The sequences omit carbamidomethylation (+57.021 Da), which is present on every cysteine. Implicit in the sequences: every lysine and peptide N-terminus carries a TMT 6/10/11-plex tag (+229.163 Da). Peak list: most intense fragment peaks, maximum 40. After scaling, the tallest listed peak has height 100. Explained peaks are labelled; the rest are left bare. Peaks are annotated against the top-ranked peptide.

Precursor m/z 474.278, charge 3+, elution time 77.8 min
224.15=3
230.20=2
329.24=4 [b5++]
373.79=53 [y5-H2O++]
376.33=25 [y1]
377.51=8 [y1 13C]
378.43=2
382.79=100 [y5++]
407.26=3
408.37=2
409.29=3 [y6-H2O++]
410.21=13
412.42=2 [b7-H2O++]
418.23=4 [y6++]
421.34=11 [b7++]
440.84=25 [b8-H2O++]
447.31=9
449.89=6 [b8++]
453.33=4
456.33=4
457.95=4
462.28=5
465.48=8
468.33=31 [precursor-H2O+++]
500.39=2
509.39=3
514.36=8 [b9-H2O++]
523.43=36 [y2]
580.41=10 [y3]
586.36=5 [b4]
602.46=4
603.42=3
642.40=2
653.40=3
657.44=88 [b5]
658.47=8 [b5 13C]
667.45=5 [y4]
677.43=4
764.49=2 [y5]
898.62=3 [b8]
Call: ADIGAPSGFK 0.99
Explained intensity: 84%
Source protein: Actin nucleation-promoting factor WAS (WAS, P42768)
Taxon: Homo sapiens
Observed mass: 1419.812 Da

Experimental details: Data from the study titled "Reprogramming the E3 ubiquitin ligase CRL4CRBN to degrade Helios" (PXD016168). The biological material was derived from Homo sapiens. Proteins were digested with trypsin. Fragmentation by CID; spectra measured on Orbitrap Fusion Lumos. Fragments were measured at unit resolution, so match them within 0.5 m/z.